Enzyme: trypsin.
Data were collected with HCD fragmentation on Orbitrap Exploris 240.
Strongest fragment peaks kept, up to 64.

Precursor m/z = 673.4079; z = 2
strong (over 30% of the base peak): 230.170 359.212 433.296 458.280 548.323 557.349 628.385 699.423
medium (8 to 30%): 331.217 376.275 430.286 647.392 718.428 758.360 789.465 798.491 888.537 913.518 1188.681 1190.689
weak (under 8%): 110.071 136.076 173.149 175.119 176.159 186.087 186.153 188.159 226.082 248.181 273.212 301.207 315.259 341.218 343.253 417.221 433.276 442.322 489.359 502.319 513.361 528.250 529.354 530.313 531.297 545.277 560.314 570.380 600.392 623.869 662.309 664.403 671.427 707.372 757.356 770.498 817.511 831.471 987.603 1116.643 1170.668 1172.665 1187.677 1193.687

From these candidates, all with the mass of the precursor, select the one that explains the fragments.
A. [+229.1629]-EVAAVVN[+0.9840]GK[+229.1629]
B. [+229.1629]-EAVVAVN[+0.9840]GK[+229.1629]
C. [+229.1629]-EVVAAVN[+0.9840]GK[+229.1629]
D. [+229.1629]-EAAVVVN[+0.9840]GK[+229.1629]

C - [+229.1629]-EVVAAVN[+0.9840]GK[+229.1629]. b and y ions with a match: 12 for A, 12 for B, 15 for C and 9 for D.

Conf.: 0.99
Peak identities: y2+ (433.296) | tag ion (230.170) | y3+ (548.323) | b5+ (699.423) | b1+ (359.212) | b2+ (458.280) | b3+ (557.349) | b4+ (628.385) | b7+ (913.518) | y6+ (789.465) | b6+ (798.491) | y4+ (647.392) | a2+ (430.286) | a1+ (331.217) | y5+ (718.428) | y1+ (376.275) | y7+ (888.537) | y8+ (987.603) | a3+ (529.354) | a5+ (671.427) | a6+ (770.498) | precursor-H2O++ (664.403) | a4+ (600.392) | y3-NH3+ (531.297) | y3-H2O+ (530.313) | int. VVAA (341.218)